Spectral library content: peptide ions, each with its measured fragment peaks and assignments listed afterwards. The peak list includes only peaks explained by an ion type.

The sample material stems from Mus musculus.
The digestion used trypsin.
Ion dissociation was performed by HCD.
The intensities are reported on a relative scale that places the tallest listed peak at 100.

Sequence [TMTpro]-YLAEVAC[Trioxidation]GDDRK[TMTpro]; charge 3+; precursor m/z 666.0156
136.076 <7> Y immonium
157.134 <3> internal LA-CO
185.128 <3> internal LA
272.135 <2> internal DR
304.214 <20> y2²⁺
361.727 <46> y3²⁺
419.241 <25> y4²⁺
438.747 <7> y5-H2O²⁺
440.283 <3> a1
444.184 <5> internal GDDR
447.752 <100> y5²⁺
451.320 <44> y1
468.278 <17> b1
514.244 <3> y6-H2O²⁺
523.249 <17> y6²⁺
553.368 <2> a2
558.767 <6> y7²⁺
581.362 <16> b2
608.302 <3> y8²⁺
652.399 <17> b3
753.447 <4> a4
781.441 <38> b4
852.513 <4> a5
880.510 <23> b5
894.496 <2> y5
951.546 <41> b6
1045.495 <3> y6
Posterior probability: 0.90

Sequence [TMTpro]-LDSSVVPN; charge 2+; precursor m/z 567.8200
213.087 <11> y2-NH3
230.113 <100> y2
418.299 <5> b1
533.326 <5> b2
620.359 <5> b3
689.378 <6> b4-H2O
707.390 <23> b4
778.466 <8> a5
788.450 <12> b5-H2O
806.459 <45> b5
905.526 <50> b6
Posterior probability: 0.99

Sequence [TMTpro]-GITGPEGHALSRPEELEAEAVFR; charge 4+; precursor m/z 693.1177
120.081 <8> F immonium
155.082 <3> internal GP
158.093 <5> y1-NH3
167.093 <10> internal GH-CO
175.119 <18> y1
181.109 <2> internal HA-CO
195.088 <10> internal GH
199.108 <5> internal PE-CO
201.087 <3> internal EA
209.104 <5> internal HA
227.103 <10> internal PE
266.125 <4> internal GHA
284.125 <6> internal GPE
305.162 <7> y2-NH3
322.188 <4> y2
356.146 <2> internal PEE
362.237 <12> b1
421.260 <3> y3
447.327 <5> a2
475.322 <21> b2
492.294 <15> y4
494.279 <3> b12³⁺
527.288 <24> b8²⁺
558.359 <3> b3-H2O
562.807 <17> b9²⁺
569.644 <2> b14³⁺
576.370 <19> b3
612.659 <6> b15³⁺
615.381 <4> b4-H2O
618.657 <22> y16³⁺
621.337 <7> y5
633.391 <51> b4
637.664 <14> y17³⁺
645.324 <2> y11²⁺
650.354 <3> b16³⁺
688.618 <20> parent-H2O⁴⁺
688.868 <31> parent-NH3⁴⁺
713.029 <14> y19³⁺
717.047 <6> b18³⁺
723.373 <2> y12²⁺
732.037 <11> y20³⁺
740.916 <2> b12²⁺
760.062 <10> b19³⁺
765.719 <5> y21³⁺
766.891 <17> y13²⁺
783.741 <7> b20³⁺
803.409 <2> y22³⁺
821.418 <9> y7
823.433 <52> y14²⁺
850.447 <2> y15-NH3²⁺
858.951 <100> y15²⁺
909.971 <3> b15-NH3²⁺
916.509 <35> b7
918.481 <4> b15²⁺
927.482 <26> y16²⁺
934.502 <7> y8
955.992 <39> y17²⁺
1011.508 <5> y18-H2O²⁺
1020.514 <16> y18²⁺
1039.548 <3> b17²⁺
1063.545 <5> y9
1069.041 <13> y19²⁺
1097.551 <15> y20²⁺
1148.075 <14> y21²⁺
1175.108 <3> b20²⁺
1289.642 <13> y11
Posterior probability: 0.99

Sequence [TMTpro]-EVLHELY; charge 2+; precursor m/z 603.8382
136.076 <6> Y immonium
182.081 <8> y1
215.139 <6> internal EL-CO
239.113 <2> internal HE-CO
243.134 <3> internal EL
249.098 <4> internal HE-H2O
251.150 <2> internal LH
267.109 <8> internal HE
295.165 <3> y2
362.182 <3> internal LHE-H2O
380.193 <4> internal LHE
392.238 <65> b4²⁺
406.262 <1> a1
434.257 <9> b1
456.759 <100> b5²⁺
505.331 <3> a2
513.301 <21> b6²⁺
533.325 <25> b2
561.266 <5> y4
594.832 <3> parent-H2O²⁺
618.415 <5> a3
646.409 <93> b3
755.473 <3> a4
783.469 <10> b4
912.512 <3> b5
Posterior probability: 0.95

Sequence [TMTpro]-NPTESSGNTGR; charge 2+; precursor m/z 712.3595
158.092 <4> y1-NH3
175.119 <18> y1
215.113 <6> y2-NH3
232.140 <4> y2
273.119 <2> internal GNT
305.214 <7> whole tag
333.187 <5> y3
391.263 <8> a1
415.181 <2> internal PTES
419.257 <69> b1
430.206 <3> y4-NH3
504.252 <5> y5
591.283 <5> y6
617.358 <4> b3
678.316 <24> y7
703.352 <12> parent-H2O²⁺
703.845 <24> parent-NH3²⁺
728.387 <3> b4-H2O
746.399 <13> b4
807.358 <6> y8
833.434 <7> b5
890.397 <2> y9-H2O
908.407 <6> y9
920.463 <5> b6
987.451 <4> y10-H2O
988.431 <8> y10-NH3
1005.458 <100> y10
1091.527 <4> b8
Posterior probability: 0.99